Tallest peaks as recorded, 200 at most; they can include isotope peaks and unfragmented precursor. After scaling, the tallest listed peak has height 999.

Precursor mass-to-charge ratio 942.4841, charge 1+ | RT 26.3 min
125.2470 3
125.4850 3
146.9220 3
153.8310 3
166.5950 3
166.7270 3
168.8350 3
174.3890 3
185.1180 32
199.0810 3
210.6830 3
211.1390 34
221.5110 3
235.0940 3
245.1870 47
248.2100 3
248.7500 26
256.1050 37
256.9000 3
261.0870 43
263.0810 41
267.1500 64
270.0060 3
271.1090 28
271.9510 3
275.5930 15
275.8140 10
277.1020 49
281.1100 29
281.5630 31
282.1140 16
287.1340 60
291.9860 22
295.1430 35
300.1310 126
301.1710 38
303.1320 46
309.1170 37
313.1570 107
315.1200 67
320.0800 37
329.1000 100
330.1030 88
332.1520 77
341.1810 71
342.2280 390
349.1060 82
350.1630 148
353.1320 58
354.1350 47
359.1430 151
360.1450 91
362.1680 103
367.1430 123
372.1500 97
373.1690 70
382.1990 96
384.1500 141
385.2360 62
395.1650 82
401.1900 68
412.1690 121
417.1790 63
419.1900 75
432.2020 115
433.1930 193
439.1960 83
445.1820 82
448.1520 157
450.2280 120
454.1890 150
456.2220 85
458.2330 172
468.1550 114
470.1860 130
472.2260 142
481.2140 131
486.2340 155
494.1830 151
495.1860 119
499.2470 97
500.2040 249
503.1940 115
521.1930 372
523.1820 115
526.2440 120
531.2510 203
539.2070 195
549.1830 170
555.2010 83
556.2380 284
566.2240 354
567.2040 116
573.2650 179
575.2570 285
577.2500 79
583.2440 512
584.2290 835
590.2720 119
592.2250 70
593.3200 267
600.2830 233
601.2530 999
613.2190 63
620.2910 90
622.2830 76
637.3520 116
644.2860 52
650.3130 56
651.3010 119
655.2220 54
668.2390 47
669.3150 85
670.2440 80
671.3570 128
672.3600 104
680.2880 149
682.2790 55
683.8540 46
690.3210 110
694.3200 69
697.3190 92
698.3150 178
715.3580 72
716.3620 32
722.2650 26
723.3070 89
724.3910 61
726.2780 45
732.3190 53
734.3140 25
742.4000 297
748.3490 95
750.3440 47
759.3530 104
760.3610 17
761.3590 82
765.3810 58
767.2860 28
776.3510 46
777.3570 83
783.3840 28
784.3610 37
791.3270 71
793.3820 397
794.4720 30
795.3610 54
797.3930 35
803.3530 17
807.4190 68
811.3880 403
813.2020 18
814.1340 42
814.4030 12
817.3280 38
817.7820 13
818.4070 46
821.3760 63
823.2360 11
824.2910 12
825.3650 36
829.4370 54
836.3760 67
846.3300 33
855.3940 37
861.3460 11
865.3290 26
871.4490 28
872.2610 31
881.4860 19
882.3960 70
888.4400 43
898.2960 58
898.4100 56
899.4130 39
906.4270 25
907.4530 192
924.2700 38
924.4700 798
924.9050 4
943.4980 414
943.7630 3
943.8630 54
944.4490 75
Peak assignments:
y2 +LL: 245.1870
y3 +P: 342.2280
y6 +RED: 742.4000
b4: 486.2340
b5 +D: 601.2530
b6 +P: 698.3150
b7 +L: 811.3880
y6-18: 724.3910
b5-18: 583.2440
b5-17: 584.2290
b6-18: 680.2880
b7-18: 793.3820
a4: 458.2330
a5: 573.2650
a7: 783.3840
p-18: 924.4700
Top candidate: EAREDPLL
Confidence: weak, 45%
Not ruled out: AENQGTPLL (weak, 45%)
The fragments do not clearly separate these candidates.

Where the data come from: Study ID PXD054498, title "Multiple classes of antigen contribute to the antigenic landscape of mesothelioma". The sample under study is from Homo sapiens. Sample details: material: pleural effusion cells; clinical group: epithelioid malignant pleural mesothelioma; extract: HLA class I peptides (W6/32 immunoprecipitation). The peptides were measured without protease digestion. MS used: Bruker Daltonics timsTOF series.